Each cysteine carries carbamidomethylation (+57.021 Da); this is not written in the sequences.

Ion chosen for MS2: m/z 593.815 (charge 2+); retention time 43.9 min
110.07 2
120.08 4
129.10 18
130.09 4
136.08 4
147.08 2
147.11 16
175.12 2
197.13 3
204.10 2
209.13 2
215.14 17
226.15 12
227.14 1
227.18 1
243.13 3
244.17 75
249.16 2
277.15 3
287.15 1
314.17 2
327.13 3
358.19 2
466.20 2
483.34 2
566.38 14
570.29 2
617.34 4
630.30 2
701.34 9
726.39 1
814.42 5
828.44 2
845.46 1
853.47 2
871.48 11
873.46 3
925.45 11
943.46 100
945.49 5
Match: EIAFRPNDPK
Confidence: 0.99
PTMs: none; Formula: C53H83N15O16; Matched intensity: 78%; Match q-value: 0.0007; Protein's organism: Bos taurus; Cleavage: one end was not made by the enzyme; Order not fixed by the main ion series: E1-I2, P6-N7
Matched peaks: 147.11 is y1 | 244.17 is y2 | 570.29 is y5 | 726.39 is y6 | 873.46 is y7 | 243.13 is b2 | 314.17 is b3 | 617.34 is b5 | 828.44 is b7 | 943.46 is b8 | 129.10 is y1-H2O | 130.09 is y1-NH3 | 226.15 is y2-H2O | 227.14 is y2-NH3 | 925.45 is b8-H2O | 215.14 is a2 | 327.13 is internal PND | 120.08 is immonium F

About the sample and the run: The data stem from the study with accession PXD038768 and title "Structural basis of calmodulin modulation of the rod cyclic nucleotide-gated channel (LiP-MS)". Sample organism: Bos taurus. Sample details: material: rod outer segment membranes. Protease for the digest: trypsin. Instrument: Orbitrap Exploris 480 (fragmentation by HCD).